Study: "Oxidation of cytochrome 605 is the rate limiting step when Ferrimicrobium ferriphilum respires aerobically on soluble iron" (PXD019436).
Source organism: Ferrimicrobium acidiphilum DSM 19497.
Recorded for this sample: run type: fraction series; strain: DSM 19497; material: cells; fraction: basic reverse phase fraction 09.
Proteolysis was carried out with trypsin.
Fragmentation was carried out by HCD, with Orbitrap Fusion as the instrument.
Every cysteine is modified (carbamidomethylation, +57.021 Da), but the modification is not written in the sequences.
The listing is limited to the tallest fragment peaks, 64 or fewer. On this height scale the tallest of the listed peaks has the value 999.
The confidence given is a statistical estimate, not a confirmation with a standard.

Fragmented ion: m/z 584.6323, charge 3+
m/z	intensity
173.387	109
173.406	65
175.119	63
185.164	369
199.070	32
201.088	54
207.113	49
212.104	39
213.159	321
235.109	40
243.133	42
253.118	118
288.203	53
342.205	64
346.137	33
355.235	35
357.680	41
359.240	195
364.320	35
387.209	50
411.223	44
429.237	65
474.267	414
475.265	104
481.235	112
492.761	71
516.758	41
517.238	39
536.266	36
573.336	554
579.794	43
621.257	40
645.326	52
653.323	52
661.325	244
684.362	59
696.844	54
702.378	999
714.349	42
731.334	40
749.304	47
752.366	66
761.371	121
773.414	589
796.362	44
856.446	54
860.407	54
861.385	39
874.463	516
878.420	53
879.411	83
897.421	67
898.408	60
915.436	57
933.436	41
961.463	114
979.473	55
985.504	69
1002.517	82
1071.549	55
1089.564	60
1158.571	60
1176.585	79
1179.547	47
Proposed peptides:
1. VLESFSSQTAEVDALR	secure
Mods: none | Elemental formula: C75H122N20O28 | From protein: Bacterial extracellular solute-binding protein (FEAC_02050, A0A0D8FX36) | Cleavage: one end was not made by the enzyme | Order not shown by the fragments: V1-L2
Peak annotations:
175.119  y1
185.164  a2
201.088  AE internal
207.113  SF-CO internal
213.159  b2
235.109  SF internal
243.133  LE internal
288.203  y2
342.205  b3
359.240  y3
387.209  y7^2
411.223  b4-H2O
429.237  b4
474.267  y4
492.761  y9-H2O^2
573.336  y5
579.794  y11-H2O^2
645.326  b6-H2O
653.323  y12-H2O^2
684.362  y6-H2O
696.844  y13-H2O^2
702.378  y6
773.414  y7
856.446  y8-H2O
860.407  b8-H2O
874.463  y8
878.420  b8
961.463  b9-H2O
979.473  b9
985.504  y9-NH3
1002.517  y9
1071.549  y10-H2O
1089.564  y10
1158.571  y11-H2O
1176.585  y11
1179.547  b11